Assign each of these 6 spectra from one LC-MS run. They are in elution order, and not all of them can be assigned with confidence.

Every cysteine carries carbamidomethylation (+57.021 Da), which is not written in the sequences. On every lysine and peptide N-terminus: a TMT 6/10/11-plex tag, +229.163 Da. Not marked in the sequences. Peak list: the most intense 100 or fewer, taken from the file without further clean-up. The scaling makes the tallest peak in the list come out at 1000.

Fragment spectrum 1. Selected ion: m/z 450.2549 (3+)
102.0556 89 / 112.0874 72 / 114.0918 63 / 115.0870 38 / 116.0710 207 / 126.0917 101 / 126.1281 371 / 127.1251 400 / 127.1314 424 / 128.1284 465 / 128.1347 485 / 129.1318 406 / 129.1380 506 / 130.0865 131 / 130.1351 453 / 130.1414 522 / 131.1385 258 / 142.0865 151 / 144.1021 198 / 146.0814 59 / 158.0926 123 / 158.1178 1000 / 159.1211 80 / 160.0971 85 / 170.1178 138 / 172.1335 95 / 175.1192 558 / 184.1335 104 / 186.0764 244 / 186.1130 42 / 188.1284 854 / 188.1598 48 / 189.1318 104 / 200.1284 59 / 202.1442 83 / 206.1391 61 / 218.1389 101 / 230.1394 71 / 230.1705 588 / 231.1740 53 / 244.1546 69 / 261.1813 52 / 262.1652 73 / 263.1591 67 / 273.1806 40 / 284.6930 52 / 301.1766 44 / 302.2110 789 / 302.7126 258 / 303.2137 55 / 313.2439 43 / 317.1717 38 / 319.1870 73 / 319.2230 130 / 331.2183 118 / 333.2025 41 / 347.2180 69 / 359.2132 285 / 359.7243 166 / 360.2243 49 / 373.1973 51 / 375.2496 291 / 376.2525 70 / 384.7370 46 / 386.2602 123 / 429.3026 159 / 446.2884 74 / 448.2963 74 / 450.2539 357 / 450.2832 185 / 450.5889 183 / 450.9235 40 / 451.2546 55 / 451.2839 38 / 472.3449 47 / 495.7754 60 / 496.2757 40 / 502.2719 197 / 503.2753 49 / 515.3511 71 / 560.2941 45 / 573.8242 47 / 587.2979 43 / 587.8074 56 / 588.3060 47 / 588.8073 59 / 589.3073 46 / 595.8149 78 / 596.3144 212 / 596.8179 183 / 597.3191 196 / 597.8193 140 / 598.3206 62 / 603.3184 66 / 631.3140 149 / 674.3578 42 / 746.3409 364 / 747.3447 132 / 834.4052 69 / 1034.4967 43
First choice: EE(me)EDAKR
How sure: fairly high, 90%
Peak annotations: imm(E) (102.0556), imm(R-NH3) (112.0874), reporter (126.1281), reporter (127.1251), reporter (127.1314), reporter (128.1284), reporter (128.1347), reporter (129.1318), reporter (129.1380), reporter (130.1351), reporter (130.1414), reporter (131.1385), y1-NH3 (158.0926), y1 (175.1192), cleaved tag (230.1705), cleaved tag isotope (231.1740), y3^2 (302.2110), y3^2 isotope (302.7126), y3^2 2nd isotope (303.2137), a1 (331.2183), b1 (359.2132), y4^2 (359.7243), y4^2 isotope (360.2243), prec^3 (450.2539), prec^3 isotope (450.5889), prec^3 2nd isotope (450.9235), prec^3 3rd isotope (451.2546), y6^2 (495.7754), y6^2 isotope (496.2757), b2 (502.2719), b2 isotope (503.2753), y2-NH3 (515.3511), a3 (603.3184), b3 (631.3140), b4 (746.3409), b4 isotope (747.3447)

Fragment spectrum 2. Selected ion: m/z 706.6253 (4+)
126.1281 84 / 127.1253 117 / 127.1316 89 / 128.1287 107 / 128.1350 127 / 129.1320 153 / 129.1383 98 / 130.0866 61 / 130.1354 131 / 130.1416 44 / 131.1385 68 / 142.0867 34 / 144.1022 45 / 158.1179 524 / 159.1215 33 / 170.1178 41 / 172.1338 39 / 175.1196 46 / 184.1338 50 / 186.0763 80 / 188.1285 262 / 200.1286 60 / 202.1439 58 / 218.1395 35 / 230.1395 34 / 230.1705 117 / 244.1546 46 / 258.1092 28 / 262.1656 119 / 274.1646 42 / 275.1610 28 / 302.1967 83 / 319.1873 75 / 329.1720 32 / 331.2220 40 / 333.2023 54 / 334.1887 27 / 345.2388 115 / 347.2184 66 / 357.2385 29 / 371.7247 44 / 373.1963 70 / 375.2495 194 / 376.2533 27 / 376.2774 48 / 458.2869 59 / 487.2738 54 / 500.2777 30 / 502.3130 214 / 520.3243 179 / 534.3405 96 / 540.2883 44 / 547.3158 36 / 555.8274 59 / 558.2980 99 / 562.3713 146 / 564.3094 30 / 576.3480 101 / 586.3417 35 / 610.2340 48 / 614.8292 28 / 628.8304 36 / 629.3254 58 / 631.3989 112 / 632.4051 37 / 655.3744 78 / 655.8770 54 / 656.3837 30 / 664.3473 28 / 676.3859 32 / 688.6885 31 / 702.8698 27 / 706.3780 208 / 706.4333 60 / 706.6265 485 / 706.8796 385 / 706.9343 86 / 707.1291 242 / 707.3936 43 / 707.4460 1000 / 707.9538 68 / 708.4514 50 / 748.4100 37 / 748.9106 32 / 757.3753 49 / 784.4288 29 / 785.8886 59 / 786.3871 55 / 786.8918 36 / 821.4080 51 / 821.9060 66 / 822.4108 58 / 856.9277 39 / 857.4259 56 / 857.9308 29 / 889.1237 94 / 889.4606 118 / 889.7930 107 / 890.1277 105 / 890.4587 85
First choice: EQVRQEQEAGEGAAPPREPSAK with an M+1 precursor
How sure: high, 99%
Peak annotations: reporter (126.1281), reporter (127.1253), reporter (127.1316), reporter (128.1287), reporter (128.1350), reporter (129.1320), reporter (129.1383), reporter (130.1354), reporter (130.1416), reporter (131.1385), cleaved tag (230.1705), internal-EAG (258.1092), a1 (331.2220), b4^2 (371.7247), y1 (376.2774), b2 (487.2738), b6^2 (500.2777), y3 (534.3405), y8-NH3^2 (547.3158), y8^2 (555.8274), b7^2 (564.3094), b3 (586.3417), b8^2 (628.8304), y4 (631.3989), y4 isotope (632.4051), y11^2 (655.3744), y11^2 isotope (655.8770), y11^2 2nd isotope (656.3837), b9^2 (664.3473), prec^4 (706.3780), prec^4 isotope (706.6265), prec^4 2nd isotope (706.8796), prec^4 3rd isotope (707.1291), y13^2 (748.4100), y13^2 isotope (748.9106), b11^2 (757.3753), b12^2 (785.8886), b12^2 isotope (786.3871), b12^2 2nd isotope (786.8918), b13^2 (821.4080), b13^2 isotope (821.9060), b13^2 2nd isotope (822.4108), b14^2 (856.9277), b14^2 isotope (857.4259), b14^2 2nd isotope (857.9308)

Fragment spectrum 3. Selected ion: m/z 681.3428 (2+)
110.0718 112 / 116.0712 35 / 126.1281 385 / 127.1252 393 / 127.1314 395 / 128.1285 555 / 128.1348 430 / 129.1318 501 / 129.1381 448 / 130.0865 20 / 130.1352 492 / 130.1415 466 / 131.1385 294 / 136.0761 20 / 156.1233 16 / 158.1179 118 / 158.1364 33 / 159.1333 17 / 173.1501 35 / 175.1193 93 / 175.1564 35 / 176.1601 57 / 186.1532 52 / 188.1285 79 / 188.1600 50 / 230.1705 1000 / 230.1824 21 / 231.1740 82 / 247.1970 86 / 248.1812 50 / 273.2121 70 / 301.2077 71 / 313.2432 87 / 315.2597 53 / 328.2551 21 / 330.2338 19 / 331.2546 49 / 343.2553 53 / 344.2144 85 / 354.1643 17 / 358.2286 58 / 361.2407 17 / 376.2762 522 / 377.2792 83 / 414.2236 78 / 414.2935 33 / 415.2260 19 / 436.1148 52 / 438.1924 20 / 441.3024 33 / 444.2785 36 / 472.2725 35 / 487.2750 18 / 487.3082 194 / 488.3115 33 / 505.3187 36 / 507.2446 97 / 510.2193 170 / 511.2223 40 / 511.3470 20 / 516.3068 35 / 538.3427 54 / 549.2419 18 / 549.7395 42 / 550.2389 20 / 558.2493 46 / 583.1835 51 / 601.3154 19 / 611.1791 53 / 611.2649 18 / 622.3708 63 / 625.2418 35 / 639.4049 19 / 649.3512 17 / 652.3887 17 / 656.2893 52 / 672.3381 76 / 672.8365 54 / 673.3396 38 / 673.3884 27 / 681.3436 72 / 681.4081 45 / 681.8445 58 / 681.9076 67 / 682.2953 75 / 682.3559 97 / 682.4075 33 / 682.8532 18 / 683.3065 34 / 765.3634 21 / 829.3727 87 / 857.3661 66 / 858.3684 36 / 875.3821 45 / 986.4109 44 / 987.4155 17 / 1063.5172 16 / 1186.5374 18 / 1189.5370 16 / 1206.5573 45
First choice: NQEAFEK with a calcium ion in place of two protons (+37.947 Da); the site is not settled
How sure: fairly high, 90%
Peak annotations: reporter (126.1281), reporter (127.1252), reporter (127.1314), reporter (128.1285), reporter (128.1348), reporter (129.1318), reporter (129.1381), reporter (130.1352), reporter (130.1415), reporter (131.1385), cleaved tag (230.1705), cleaved tag isotope (231.1740), b1 (344.2144), y1 (376.2762), y1 isotope (377.2792), a2 (444.2785), b2 (472.2725), y2-H2O (487.3082), y2-H2O isotope (488.3115), y2 (505.3187), a3 (611.2649), y3 (652.3887), prec-H2O^2 (672.3381), prec-H2O^2 isotope (672.8365), prec-H2O^2 2nd isotope (673.3396), prec^2 (681.3436), prec^2 isotope (681.8445), a5 (829.3727), b5 (857.3661), b5 isotope (858.3684), b6 (986.4109), b6 isotope (987.4155)

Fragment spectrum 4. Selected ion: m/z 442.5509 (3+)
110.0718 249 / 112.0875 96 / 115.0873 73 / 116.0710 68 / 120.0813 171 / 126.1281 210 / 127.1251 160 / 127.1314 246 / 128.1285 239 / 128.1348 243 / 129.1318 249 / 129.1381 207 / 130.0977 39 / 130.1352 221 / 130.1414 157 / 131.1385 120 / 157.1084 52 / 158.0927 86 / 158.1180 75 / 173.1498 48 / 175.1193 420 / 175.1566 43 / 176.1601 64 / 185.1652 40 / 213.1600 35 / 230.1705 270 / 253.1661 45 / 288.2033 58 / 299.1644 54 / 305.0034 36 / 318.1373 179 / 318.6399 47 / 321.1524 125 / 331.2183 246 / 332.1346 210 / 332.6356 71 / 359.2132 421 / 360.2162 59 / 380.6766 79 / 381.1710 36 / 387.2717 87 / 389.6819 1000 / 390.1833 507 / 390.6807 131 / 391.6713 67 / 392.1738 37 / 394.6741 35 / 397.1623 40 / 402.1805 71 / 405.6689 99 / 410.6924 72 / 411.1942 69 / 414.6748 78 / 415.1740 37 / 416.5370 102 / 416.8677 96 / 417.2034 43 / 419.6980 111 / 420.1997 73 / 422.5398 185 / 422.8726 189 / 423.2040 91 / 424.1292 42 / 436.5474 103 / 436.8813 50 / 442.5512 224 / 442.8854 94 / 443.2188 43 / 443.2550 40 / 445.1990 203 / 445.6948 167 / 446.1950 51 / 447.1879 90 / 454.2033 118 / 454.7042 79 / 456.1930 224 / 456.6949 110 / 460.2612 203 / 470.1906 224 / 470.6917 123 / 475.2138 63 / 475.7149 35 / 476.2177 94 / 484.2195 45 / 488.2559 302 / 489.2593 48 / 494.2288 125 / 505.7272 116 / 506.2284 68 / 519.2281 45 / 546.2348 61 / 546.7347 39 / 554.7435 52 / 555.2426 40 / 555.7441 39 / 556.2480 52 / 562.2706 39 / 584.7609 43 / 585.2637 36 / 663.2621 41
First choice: no reliable match

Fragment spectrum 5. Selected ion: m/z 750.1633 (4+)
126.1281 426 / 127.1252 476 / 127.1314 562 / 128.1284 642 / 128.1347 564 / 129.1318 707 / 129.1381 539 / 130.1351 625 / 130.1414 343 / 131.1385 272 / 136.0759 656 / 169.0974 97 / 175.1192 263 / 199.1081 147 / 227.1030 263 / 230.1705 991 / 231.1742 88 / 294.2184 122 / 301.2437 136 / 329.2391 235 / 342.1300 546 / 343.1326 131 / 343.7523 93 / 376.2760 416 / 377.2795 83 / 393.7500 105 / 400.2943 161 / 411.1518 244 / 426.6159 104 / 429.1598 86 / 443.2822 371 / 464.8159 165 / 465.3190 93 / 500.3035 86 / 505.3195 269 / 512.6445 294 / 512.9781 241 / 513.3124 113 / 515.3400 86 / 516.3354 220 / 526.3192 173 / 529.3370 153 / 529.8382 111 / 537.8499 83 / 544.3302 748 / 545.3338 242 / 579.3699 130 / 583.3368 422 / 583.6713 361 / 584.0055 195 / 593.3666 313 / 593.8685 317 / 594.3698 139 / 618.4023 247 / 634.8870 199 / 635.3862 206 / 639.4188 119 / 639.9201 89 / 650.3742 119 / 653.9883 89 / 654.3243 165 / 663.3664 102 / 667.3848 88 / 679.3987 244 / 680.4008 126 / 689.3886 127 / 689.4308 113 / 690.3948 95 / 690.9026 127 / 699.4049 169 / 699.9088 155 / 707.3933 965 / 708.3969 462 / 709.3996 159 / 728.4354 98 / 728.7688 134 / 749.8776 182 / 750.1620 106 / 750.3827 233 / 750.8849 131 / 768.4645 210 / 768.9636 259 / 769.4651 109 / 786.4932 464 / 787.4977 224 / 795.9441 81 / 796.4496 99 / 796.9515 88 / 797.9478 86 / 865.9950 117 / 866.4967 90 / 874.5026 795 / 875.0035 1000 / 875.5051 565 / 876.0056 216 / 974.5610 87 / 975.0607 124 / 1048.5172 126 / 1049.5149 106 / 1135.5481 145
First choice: VNTYPEDSLPDEEKSSTIKR with an M+2 precursor
How sure: high, 99%
Peak annotations: reporter (126.1281), reporter (127.1252), reporter (127.1314), reporter (128.1284), reporter (128.1347), reporter (129.1318), reporter (129.1381), reporter (130.1351), reporter (130.1414), reporter (131.1385), imm(Y) (136.0759), y1 (175.1192), cleaved tag (230.1705), cleaved tag isotope (231.1742), a1 (301.2437), b1 (329.2391), internal-PED (342.1300), internal-PED isotope (343.1326), y7^3 (426.6159), internal-PEDS (429.1598), b2 (443.2822), y9^3 (512.6445), y9^3 isotope (512.9781), y9^3 2nd isotope (513.3124), a3 (516.3354), b3-H2O (526.3192), b3 (544.3302), b3 isotope (545.3338), y11^3 (583.3368), y11^3 isotope (583.6713), y11^3 2nd isotope (584.0055), y7^2 (639.4188), y7^2 isotope (639.9201), a4 (679.3987), a4 isotope (680.4008), b4-H2O (689.3886), b4-H2O isotope (690.3948), b4 (707.3933), b4 isotope (708.3969), b4 2nd isotope (709.3996), y9^2 (768.4645), y9^2 isotope (768.9636), y9^2 2nd isotope (769.4651), y11-NH3^2 (865.9950), y11-NH3^2 isotope (866.4967), y11^2 (874.5026), y11^2 isotope (875.0035), y11^2 2nd isotope (875.5051), y11^2 3rd isotope (876.0056), y13^2 (974.5610), y13^2 isotope (975.0607), b7 (1048.5172), b7 isotope (1049.5149), b8 (1135.5481)

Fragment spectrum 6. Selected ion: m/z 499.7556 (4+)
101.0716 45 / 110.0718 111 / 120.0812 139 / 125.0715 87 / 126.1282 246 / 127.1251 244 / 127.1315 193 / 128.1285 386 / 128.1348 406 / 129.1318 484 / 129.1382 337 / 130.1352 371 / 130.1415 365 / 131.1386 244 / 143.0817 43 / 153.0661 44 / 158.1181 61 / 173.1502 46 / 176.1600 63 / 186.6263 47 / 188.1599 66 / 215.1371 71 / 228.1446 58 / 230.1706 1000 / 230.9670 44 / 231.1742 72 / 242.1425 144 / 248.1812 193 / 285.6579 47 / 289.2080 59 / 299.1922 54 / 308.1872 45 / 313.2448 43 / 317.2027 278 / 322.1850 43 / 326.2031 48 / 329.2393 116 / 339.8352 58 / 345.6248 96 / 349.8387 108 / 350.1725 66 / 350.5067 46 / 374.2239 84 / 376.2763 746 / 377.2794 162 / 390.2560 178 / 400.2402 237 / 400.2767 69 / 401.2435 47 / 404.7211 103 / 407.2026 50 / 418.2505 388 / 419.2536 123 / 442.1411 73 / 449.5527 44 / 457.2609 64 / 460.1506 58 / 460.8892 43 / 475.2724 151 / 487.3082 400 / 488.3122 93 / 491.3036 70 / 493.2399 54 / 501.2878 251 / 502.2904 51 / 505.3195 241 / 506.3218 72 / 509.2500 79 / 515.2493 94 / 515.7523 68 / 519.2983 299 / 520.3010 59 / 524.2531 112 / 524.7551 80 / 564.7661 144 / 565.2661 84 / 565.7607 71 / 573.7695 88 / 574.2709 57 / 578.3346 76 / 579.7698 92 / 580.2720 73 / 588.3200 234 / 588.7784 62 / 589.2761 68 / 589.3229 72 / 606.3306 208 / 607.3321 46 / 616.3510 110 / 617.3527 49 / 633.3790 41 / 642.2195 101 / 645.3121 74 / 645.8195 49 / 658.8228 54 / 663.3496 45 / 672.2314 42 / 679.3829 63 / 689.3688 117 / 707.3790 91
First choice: unknown

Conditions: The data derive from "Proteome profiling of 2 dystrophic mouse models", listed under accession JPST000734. The sample was obtained from Mus musculus. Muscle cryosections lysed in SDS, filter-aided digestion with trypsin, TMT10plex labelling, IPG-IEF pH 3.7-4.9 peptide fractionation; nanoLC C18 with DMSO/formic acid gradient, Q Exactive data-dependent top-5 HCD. Sample details: strain: C57BL/6 background; material: tibialis anterior muscle; health: mixed: healthy and Duchenne muscular dystrophy models; time: 16 weeks of age; multiplexed genotypes: wild type, mdx, mdx52 (3 mice each); fraction: IEF fraction 57. Digestion was done with trypsin. Spectra were acquired by HCD fragmentation; the instrument was Q Exactive.